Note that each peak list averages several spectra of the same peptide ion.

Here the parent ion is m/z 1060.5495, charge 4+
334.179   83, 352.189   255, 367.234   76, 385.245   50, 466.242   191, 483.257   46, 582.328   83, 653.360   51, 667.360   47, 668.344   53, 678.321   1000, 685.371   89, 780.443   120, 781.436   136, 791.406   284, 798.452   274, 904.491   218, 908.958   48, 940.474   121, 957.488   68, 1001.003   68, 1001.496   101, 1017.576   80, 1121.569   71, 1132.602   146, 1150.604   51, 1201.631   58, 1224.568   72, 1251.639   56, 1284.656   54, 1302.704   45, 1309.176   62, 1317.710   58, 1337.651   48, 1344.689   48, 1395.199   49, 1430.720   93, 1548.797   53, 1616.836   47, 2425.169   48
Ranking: {"LATVWNIPVATNVATADFIIQSPHFN[Deamidated]DAVDILIPDYQR": "almost certain, 99%"}
Calculated mass: 4238.1688 Da; Intensity explained: 77%; From protein: Methylglyoxal synthase (mgsA, P0A731); Protein's organism: Escherichia coli; Stretches of unproven order: L1-V4, W5-N6, P8-V13, A16-D17, F18-I19, I20-Q21, H24-D27, A28-V29, P34-D35, Y36-R38
Fragment ions: 466.242 = y3, 678.321 = y5, 791.406 = y6, 904.491 = y7, 1017.576 = y8, 1132.602 = y9, 1302.704 = y11, 908.958 = y15^2, 957.488 = y16^2, 1001.003 = y17^2, 1121.569 = y19^2, 1251.639 = y21^2, 1344.689 = y23^2, 1395.199 = y24^2, 1430.720 = y25^2, 385.245 = b4, 685.371 = b6, 798.452 = b7, 367.234 = b4-H2O, 667.360 = b6-H2O, 668.344 = b6-NH3, 780.443 = b7-H2O, 781.436 = b7-NH3, 483.257 = int PVATN, 582.328 = int PVATNV, 1001.496 = y17^2 13C

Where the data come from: This sample is of Escherichia coli origin. The method of fragmentation was HCD.